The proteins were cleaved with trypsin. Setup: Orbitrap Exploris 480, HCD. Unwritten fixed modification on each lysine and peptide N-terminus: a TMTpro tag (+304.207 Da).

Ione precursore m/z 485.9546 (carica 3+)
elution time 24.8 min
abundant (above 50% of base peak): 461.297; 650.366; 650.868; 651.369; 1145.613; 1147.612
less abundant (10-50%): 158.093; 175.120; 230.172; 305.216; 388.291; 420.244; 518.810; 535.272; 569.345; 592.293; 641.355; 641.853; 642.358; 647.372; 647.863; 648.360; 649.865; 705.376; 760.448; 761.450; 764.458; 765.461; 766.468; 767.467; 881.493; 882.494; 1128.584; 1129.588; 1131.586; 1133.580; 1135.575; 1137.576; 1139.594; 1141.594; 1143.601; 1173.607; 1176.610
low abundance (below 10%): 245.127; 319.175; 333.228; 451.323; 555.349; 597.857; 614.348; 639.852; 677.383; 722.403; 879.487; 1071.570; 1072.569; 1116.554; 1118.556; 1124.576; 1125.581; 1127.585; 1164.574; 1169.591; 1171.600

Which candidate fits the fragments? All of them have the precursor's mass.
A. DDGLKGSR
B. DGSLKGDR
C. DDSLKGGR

Result: A, DDGLKGSR.

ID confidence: 99%
Fragment ions: y1-NH3 at 158.093; y1 at 175.120; y2-NH3 at 245.127; tag ion at 305.216; y3 at 319.175; b1 at 420.244; y6^2 at 461.297; y7^2 at 518.810; b2 at 535.272; b5^2 at 569.345; b3 at 592.293; b6^2 at 597.857; a4 at 677.383; b4 at 705.376